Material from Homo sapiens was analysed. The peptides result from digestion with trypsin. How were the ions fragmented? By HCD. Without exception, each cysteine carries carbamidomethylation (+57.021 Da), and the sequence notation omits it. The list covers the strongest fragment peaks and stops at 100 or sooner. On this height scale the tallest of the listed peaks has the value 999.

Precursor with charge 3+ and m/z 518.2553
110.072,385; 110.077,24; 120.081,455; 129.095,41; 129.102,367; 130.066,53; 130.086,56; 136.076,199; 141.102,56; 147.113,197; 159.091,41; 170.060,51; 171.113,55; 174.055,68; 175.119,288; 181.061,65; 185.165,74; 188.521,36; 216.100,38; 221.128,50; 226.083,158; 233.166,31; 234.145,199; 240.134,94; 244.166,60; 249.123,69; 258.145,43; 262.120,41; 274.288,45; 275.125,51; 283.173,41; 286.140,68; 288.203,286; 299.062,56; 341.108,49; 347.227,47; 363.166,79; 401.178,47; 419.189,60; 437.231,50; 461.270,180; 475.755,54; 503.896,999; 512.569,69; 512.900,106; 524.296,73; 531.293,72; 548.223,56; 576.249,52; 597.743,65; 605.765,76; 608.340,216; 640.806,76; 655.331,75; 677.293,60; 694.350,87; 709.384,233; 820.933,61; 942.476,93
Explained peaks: 147.113 (y1 +K); 234.145 (y2 +S); 347.227 (y3 +L); 461.270 (y4 +N); 608.340 (y5 +F); 709.384 (y6 +T); 655.331 (y11++); 129.102 (y1-H2O); 130.086 (y1-NH3); 524.296 (y9-H2O++); 226.083 (b2-H2O); 341.108 (b3-H2O); 216.100 (a2); 363.166 (internal-TFN); 120.081 (Imm-F)
What it could be:
1. ENDEEKVTFNLSK [confident, 99%]
PTMs: none; Theoretical neutral mass: 1551.7417 Da; Explained intensity: 35%; Bond coverage: 7 of 12; Organism: Homo sapiens